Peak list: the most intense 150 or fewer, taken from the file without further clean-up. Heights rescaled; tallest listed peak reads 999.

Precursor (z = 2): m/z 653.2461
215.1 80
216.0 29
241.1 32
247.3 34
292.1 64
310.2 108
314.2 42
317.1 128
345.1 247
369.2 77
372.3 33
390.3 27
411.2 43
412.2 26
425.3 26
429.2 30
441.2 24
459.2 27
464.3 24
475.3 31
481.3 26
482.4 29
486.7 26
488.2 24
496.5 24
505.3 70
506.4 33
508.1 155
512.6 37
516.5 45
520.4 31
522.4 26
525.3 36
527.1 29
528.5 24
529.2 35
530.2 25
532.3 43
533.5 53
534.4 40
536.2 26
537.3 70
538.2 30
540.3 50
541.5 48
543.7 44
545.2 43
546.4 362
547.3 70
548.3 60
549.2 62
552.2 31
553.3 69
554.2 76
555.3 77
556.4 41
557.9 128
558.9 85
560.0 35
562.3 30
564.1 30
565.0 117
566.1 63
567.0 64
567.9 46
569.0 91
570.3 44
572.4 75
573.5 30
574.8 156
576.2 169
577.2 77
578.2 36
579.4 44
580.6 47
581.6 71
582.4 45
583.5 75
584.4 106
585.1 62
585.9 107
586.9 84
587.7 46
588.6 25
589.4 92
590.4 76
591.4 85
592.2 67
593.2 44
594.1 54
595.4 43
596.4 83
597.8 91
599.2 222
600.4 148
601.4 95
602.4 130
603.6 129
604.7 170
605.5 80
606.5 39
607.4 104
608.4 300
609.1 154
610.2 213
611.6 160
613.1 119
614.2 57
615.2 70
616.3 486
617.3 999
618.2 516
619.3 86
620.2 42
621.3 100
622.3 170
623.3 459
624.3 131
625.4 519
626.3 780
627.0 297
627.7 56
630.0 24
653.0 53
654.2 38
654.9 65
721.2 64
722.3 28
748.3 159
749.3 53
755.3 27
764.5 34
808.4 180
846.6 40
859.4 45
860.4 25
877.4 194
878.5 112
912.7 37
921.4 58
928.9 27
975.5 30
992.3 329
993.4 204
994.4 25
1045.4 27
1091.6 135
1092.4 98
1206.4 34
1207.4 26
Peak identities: y8++ (546.4), y7 (992.3), y7 13C (993.4), y6 (877.4), y5 (748.3), y8 (1091.6), y6 13C (878.5), y8 13C (1092.4), b2 (215.1), y4 (505.3), y5 13C (749.3), b5-H2O (540.3), b4-H2O (411.2), b3 (314.2), y9 (1206.4), b4 (429.2), b8 (1045.4), y3 (390.3), y9 13C (1207.4)
Peptide matches:
- VDVDEY[Phospho]DENK (90%)
PTMs: phosphorylation on Y6
Elemental formula: C51H77N12O26P
Monoisotopic mass: 1304.4810 Da
Explained intensity: 14%
Cleavages seen: 8 of 9
Protein match: Actin-related protein 2/3 complex subunit 5 (ARPC5, O15511)
Species: Homo sapiens
Observed mass: 1304.478 Da
Order not fixed by the main ion series: N9-K10

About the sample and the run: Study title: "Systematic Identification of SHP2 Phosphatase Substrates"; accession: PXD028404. The sample comes from Homo sapiens. Conditions of this sample: strain: HEK293 SHP2 knockout; material: cells; genotype: SHP2 C459S/D425A substrate-trapping mutant; treatment: EGF; extract: global, PT66 phosphotyrosine antibody and PolyMAC enrichment. The sample was digested using trypsin. The spectra come from LTQ Orbitrap Velos, and fragmentation was by CID. Fragment m/z values are accurate only to about 0.5.